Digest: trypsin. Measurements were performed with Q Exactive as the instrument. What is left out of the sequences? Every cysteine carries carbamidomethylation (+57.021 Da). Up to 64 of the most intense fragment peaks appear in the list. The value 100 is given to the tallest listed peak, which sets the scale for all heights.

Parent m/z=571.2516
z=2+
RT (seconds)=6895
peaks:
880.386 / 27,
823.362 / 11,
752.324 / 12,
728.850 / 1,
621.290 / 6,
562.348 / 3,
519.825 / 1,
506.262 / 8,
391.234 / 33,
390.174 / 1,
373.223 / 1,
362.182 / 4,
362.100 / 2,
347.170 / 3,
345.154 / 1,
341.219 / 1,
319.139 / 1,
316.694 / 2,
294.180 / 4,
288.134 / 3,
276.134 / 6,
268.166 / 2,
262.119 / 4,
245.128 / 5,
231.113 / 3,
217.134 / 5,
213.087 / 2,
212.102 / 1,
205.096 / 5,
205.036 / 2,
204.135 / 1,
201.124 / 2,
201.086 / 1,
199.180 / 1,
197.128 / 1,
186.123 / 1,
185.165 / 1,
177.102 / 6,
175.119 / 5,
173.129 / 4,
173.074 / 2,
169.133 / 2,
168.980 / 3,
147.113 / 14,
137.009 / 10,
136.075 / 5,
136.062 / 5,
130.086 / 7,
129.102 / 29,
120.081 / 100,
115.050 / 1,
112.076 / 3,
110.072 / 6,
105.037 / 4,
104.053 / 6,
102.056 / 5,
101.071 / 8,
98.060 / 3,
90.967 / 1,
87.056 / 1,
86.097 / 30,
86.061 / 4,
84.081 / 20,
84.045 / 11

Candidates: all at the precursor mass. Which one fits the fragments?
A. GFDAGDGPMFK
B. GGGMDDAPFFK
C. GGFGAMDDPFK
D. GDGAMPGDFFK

GGFGAMDDPFK, option C.

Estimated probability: 99%
Matched peaks:
ion	m/z
Imm-K-NH3	84.081
a2	87.056
Imm-M	104.053
b2	115.050
Imm-F	120.081
y1-H2O	129.102
y1-NH3	130.086
y1	147.113
internal GF-CO	177.102
internal GF	205.096
internal DP	213.087
internal PF-CO	217.134
internal PF	245.128
b3	262.119
internal FGA	276.134
y2	294.180
b4	319.139
internal MDD	362.100
a5	362.182
y3-H2O	373.223
b5	390.174
y3	391.234
y4	506.262
y5	621.290
y6	752.324
y7	823.362
y8	880.386